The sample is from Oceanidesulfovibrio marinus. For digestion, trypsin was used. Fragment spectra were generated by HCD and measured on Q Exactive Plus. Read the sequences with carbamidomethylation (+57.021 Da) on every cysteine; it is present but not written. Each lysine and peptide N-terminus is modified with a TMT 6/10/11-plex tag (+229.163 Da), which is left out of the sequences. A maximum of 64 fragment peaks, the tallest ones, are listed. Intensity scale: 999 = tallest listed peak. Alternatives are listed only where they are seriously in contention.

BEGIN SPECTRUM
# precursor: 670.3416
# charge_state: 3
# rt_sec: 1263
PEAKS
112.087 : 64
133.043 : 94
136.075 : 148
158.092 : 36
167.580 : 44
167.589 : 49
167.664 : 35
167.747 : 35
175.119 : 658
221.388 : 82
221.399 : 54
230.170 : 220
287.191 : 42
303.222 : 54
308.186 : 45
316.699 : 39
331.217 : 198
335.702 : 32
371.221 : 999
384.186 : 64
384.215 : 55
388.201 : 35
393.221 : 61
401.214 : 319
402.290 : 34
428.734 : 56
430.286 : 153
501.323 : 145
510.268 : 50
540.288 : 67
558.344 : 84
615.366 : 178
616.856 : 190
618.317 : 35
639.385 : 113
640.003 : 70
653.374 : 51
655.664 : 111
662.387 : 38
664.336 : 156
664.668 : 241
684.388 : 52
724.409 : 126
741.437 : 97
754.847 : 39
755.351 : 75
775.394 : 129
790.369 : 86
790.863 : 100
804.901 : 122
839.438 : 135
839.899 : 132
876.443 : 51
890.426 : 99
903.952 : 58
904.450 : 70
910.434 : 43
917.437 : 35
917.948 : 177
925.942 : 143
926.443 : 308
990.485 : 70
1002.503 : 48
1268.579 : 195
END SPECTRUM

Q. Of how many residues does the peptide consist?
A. 16 residues.

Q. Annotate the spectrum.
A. 175.119: y1, 401.214: y3, 335.702: y5^2, 741.437: y6, 371.221: y6^2, 428.734: y7^2, 510.268: y8^2, 754.847: y13^2, 790.369: y14^2, 839.899: y15^2, 331.217: b1, 430.286: b2, 501.323: b3, 558.344: b4, 615.366: b5, 775.394: b6, 876.443: b7, 990.485: b8, 1268.579: b10, 804.901: b13^2, 917.948: b15^2, 158.092: y1-NH3, 384.186: y3-NH3, 540.288: y4-NH3, 653.374: y5-NH3, 724.409: y6-NH3, 839.438: y7-NH3, 1002.503: y8-NH3, 303.222: a1, 402.290: a2, 664.336: precursor-H2O^3, 664.668: precursor-NH3^3, 112.087: imm R-NH3, 133.043: imm C(cam), 136.075: imm Y, 230.170: whole tag, 790.863: y14^2 iso1

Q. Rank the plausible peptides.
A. TVAGGCTNYDALRPER
Conf.: very high, 99%

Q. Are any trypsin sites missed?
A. It has none.

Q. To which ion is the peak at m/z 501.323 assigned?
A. mz=501.323; ion=b3; description=the first 3 residues (TVA), charge 1+

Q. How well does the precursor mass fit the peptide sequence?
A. The computed m/z is 670.3406; the error is therefore +1.5 ppm.

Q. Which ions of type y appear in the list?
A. y1, y3, y5, y6, y7, y8, y13, y14 and y15.